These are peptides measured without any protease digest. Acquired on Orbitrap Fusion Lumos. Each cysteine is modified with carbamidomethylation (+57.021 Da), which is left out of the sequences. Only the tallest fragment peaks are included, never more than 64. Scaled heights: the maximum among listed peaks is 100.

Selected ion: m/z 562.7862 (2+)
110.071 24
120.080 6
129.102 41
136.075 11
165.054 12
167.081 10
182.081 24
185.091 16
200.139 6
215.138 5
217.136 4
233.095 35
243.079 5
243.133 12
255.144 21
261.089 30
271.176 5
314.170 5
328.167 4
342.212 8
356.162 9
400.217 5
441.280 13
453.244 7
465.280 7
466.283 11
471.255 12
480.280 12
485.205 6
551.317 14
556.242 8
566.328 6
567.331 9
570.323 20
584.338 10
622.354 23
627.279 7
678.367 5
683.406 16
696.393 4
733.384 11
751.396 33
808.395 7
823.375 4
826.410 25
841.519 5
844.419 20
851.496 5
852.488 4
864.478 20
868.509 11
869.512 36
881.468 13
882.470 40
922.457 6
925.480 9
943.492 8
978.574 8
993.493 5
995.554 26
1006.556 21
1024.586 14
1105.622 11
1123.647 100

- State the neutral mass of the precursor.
  Mass (neutral) 1123.558 Da, computed as (m/z − 1.00728) × 2.

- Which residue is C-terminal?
  The residue is tyrosine (Y).

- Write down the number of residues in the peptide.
  Its length is 10 residues.

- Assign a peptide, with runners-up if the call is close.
  EMIEAAKAVY
Certainty: 99%
Other possibilities: none found

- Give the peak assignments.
  233.095 [a(2)], 751.396 [y(7)], 261.089 [b(2)], 826.410 [b(8)-H2O], 182.081 [y(1)], 622.354 [y(6)], 844.419 [b(8)], 864.478 [y(8)], 551.317 [y(5)], 480.280 [y(4)], 136.075 [imm Y], 733.384 [y(7)-H2O], 356.162 [b(3)-H2O], 925.480 [b(9)-H2O], 342.212 [internal AAKA], 943.492 [b(9)], 556.242 [b(5)-H2O], 627.279 [b(6)-H2O], 485.205 [b(4)-H2O], 243.079 [b(2)-H2O], 314.170 [internal IEA], 271.176 [internal AAK], 400.217 [internal EAAK]